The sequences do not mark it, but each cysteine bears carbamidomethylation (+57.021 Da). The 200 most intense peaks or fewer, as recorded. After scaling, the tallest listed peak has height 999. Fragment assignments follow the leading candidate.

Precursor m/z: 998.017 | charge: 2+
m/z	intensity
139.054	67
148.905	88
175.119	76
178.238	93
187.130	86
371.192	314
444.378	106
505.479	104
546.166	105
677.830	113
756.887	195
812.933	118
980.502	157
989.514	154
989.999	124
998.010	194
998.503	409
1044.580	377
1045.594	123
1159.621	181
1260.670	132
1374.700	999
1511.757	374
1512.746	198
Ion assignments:
mz,ion
175.12,y1 +R
1044.58,y9
1159.62,y10 +D
1260.67,y11 +T
1374.70,y12 +N
1511.76,y13 +H
812.93,y14²⁺ +I
371.19,b3 +ELQ
989.51,precursor-NH3²⁺
Top candidate: ELQIHNTDGQQQTTILR [90%]
Calculated mass: 1994.0181 Da
Matched intensity: 56%
Bonds covered: 7 of 16
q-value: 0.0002
Measured neutral mass: 1994.019 Da

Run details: Species listed for the study: Spodoptera frugiperda and Trichoplusia ni. Experimental condition: strain: High Five; material: cells; extract: tryptic peptides, high pH reversed-phase prefractionated; method: MaxQuant Andromeda peak list, HCD FTMS. The peptides result from digestion with trypsin. Peaks come from MaxQuant's processed lists, in which most multiply charged fragments are given as 1+.